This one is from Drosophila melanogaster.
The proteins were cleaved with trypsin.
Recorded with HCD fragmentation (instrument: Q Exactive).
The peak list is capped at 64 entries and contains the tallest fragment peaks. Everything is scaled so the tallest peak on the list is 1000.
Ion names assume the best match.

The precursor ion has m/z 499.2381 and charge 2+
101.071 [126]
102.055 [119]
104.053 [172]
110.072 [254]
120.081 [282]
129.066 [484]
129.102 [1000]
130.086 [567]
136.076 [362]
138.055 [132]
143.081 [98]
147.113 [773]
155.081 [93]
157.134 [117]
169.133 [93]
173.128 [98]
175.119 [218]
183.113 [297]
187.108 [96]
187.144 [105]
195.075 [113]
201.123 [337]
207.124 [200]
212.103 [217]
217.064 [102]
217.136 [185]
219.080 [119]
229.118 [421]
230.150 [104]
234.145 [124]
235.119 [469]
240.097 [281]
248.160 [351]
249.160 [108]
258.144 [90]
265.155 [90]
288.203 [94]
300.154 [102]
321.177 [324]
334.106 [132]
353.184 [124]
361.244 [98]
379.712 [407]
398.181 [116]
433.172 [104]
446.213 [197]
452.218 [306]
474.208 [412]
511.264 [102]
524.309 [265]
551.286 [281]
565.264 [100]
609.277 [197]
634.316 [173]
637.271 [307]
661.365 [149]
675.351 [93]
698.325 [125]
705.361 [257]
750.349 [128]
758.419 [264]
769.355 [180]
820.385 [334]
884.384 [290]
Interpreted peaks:
y1 147.113
y2 234.145
y3 321.177
y4 452.218
y5 551.286
y6 698.325
y7 769.355
y8 884.384
b2 229.118
b3 300.154
y1-H2O 129.102
y1-NH3 130.086
y7-CH4SO 705.361
y8-CH4SO 820.385
a2 201.123
internal DAM[+15.9949] 334.106
internal DAM[+15.9949]V 433.172
imm M 104.053
Suggested sequence: LDAM[+15.9949]VMSSK
Estimated probability: 99%
Runners-up: nothing close
Formula: C40H72N10O15S2
Mass error: -0.4 ppm
Intensity explained: 40%
Bond coverage: 8 of 8
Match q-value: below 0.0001
Measured neutral mass: 996.462 Da
Residues the ladder does not order: none